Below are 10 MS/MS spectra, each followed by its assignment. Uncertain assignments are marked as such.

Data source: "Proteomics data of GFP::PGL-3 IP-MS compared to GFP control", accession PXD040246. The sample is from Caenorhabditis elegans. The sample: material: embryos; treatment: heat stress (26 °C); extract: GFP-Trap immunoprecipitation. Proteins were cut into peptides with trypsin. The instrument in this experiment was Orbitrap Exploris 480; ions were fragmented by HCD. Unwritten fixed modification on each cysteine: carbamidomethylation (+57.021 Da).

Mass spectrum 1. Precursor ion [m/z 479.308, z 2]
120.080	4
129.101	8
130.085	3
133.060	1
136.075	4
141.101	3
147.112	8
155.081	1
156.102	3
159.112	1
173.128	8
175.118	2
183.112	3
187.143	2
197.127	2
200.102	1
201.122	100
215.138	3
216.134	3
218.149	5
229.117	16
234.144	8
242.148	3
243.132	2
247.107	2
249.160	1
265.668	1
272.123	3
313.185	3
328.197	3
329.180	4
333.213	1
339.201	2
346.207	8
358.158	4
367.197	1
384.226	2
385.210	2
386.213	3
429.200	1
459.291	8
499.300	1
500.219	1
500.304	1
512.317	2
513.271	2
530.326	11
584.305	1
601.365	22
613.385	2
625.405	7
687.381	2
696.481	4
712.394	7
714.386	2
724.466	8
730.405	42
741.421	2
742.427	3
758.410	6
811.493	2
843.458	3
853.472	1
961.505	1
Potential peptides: {"RLELLVSK": 0.55, "another sequence or form": 0.45}
Peak identities: y1-H2O (129.10); y1-NH3 (130.09); y1 (147.11); y4-NH3²⁺ (215.14); y2-H2O (216.13); y2 (234.14); y3 (333.21); b4 (512.32); b5 (625.41); b6 (724.47); b7 (811.49)

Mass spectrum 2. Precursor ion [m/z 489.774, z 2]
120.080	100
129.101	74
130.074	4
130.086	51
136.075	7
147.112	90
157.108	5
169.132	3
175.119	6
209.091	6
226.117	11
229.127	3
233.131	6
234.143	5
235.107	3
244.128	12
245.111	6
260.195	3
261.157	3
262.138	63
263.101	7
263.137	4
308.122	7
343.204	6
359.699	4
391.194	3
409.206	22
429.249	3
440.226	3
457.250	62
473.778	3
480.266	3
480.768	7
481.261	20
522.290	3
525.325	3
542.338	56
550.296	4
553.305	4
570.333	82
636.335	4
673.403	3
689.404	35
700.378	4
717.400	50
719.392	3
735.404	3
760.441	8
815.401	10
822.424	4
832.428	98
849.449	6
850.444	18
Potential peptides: {"RKVEGFDK": 0.55, "another sequence or form": 0.45}
Peak identities: imm F (120.08); y1-H2O (129.10); y1-NH3 (130.09); y1 (147.11); int. FD-CO (235.11); y2-H2O (244.13); y2-NH3 (245.11); y2 (262.14); int. FD (263.10); y3-H2O (391.19); y3 (409.21); parent-H2O²⁺ (480.77); parent-NH3²⁺ (481.26); a5 (542.34); b5-NH3 (553.31); b5 (570.33); a6 (689.40); b6-NH3 (700.38); b6 (717.40); b7-NH3 (815.40); y7 (822.42); b7 (832.43)

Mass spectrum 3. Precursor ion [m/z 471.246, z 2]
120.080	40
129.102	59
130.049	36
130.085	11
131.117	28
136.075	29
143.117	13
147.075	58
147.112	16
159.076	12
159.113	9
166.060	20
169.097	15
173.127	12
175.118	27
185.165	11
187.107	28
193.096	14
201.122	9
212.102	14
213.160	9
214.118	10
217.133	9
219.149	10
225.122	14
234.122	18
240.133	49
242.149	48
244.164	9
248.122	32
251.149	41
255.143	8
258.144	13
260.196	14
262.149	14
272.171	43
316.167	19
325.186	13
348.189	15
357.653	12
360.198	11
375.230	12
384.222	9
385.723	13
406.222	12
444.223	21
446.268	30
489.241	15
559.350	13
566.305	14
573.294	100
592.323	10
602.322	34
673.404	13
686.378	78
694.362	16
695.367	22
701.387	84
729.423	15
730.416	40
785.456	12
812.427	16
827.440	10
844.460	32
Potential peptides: no reliable match

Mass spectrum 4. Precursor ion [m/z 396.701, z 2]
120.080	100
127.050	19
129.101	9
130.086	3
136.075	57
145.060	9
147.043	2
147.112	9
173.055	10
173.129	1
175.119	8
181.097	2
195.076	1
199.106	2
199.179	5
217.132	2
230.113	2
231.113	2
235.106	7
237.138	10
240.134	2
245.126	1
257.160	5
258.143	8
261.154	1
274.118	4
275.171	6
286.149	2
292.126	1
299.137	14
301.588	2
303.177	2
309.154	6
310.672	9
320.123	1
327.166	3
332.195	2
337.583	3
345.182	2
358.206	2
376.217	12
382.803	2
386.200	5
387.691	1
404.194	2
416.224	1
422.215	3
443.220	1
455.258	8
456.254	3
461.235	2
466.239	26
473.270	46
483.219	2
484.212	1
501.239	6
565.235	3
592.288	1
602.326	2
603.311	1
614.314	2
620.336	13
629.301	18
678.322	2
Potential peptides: {"GDFPTQK": 0.85, "another sequence or form": 0.15}
Chemical formula: C35H53N9O12 | Matched intensity: 57% | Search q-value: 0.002
Peak identities: imm F (120.08); y1-H2O (129.10); y1-NH3 (130.09); a2 (145.06); y1 (147.11); b2 (173.06); int. PT-H2O (181.10); int. PT (199.11); int. FP-CO (217.13); int. TQ (230.11); y4²⁺ (237.14); int. FP (245.13); y2-H2O (257.16); y2-NH3 (258.14); y2 (275.17); a3 (292.13); int. PTQ-H2O (309.15); y5²⁺ (310.67); b3 (320.12); int. PTQ (327.17); y3-H2O (358.21); y3 (376.22); parent-H2O²⁺ (387.69); y4-H2O (455.26); y4 (473.27); y5-H2O (602.33); y5-NH3 (603.31); y5 (620.34)

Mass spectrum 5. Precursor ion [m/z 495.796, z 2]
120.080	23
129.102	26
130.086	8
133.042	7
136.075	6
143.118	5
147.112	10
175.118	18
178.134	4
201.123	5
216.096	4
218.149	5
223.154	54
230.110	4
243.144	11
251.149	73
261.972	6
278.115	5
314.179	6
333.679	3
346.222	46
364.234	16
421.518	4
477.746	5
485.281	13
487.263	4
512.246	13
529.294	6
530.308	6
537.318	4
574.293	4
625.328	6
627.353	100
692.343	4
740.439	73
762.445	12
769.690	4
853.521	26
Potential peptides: {"HLLPGGVAAR": 0.85, "another sequence or form": 0.15}
Chemical formula: C44H75N15O11 | Matched intensity: 66% | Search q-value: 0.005 | From protein: HEAT repeat-containing protein 1 homolog (toe-1, Q23495) | Position in protein: 1012-1021
Peak identities: y1 (175.12); a2 (223.15); b2 (251.15); y7²⁺ (314.18); b3-H2O (346.22); b3 (364.23); y6 (530.31); y7 (627.35); y8 (740.44); y9 (853.52)

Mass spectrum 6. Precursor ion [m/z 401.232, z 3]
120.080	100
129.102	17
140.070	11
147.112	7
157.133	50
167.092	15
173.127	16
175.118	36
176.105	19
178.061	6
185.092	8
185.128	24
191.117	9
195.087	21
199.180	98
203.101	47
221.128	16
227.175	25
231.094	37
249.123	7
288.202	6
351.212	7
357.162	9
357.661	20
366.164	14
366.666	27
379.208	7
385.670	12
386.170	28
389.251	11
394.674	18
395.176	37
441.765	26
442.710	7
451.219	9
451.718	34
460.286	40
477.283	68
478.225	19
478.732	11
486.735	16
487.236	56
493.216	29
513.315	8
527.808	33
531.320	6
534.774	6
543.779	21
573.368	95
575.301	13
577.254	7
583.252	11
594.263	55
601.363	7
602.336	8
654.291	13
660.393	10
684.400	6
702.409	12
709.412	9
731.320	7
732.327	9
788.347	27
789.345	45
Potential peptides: {"FTAGVGRPGLAR": 0.80, "another sequence or form": 0.20}
Peak identities: imm F (120.08); y1 (175.12); a2 (221.13); b2 (249.12); y9²⁺ (441.77); y10²⁺ (477.28); y5 (513.32); y11²⁺ (527.81); y7-NH3 (709.41)

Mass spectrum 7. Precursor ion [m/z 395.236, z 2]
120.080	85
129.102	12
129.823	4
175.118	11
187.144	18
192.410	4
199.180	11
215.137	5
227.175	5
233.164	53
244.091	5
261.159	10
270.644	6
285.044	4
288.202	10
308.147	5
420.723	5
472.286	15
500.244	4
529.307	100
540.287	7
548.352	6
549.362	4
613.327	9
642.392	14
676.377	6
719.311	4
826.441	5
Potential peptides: {"FLGPISR": 0.80, "another sequence or form": 0.20}
Peak identities: imm F (120.08); y1 (175.12); a2 (233.16); b2 (261.16); y4 (472.29); y5 (529.31); y6 (642.39)

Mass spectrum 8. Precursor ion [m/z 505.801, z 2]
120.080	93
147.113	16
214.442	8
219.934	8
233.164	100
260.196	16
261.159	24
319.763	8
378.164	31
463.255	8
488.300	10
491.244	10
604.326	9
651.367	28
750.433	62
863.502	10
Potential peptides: {"FIVYDLIK": 0.95}
Chemical formula: C51H79N9O12 | Matched intensity: 91% | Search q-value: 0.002 | From protein: Sterol 4-C-methyltransferase strm-1 (strm-1, Q9TYP1) | Position in protein: 195-202
Peak identities: imm F (120.08); y1 (147.11); a2 (233.16); y2 (260.20); b2 (261.16); int. VYD (378.16); y4 (488.30); int. IVYD (491.24); y5 (651.37); y6 (750.43); y7 (863.50)

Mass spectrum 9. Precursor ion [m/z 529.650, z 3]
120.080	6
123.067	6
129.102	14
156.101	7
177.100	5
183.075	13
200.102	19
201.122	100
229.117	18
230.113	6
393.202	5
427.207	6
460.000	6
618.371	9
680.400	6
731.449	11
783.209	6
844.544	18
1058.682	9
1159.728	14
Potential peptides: {"DIAQTTLLIETLKK": 0.90}
Chemical formula: C71H127N17O23 | Matched intensity: 73% | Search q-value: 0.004 | From protein: Poly(A) polymerase (pap-1, Q9U2P3) | Position in protein: 27-40
Peak identities: y1-H2O (129.10); int. AQ (200.10); a2 (201.12); b2 (229.12); int. QT (230.11); y5 (618.37); y7 (844.54); y9 (1058.68); y10 (1159.73)

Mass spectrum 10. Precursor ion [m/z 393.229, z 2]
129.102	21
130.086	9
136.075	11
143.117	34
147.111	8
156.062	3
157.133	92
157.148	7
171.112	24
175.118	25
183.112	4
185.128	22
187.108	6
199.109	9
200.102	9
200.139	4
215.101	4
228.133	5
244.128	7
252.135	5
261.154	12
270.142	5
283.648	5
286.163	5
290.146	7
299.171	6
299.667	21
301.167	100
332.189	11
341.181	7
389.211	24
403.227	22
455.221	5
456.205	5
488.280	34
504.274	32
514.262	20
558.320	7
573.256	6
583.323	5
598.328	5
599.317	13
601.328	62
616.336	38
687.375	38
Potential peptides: {"AIPTAANK": 0.95}
Chemical formula: C34H60N10O11 | Matched intensity: 57% | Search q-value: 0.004 | From protein: Dipeptidyl peptidase 3 (dpt-1, G5ECW7) | Position in protein: 294-301
Peak identities: y1-H2O (129.10); y1-NH3 (130.09); y1 (147.11); a2 (157.13); int. PT-CO (171.11); b2 (185.13); int. PT (199.11); y2-NH3 (244.13); int. PTA-H2O (252.14); y2 (261.15); int. PTA (270.14); y6²⁺ (301.17); y3 (332.19); int. PTAA (341.18); y4 (403.23); int. PTAAN (455.22); y5 (504.27); y6-H2O (583.32); y6 (601.33)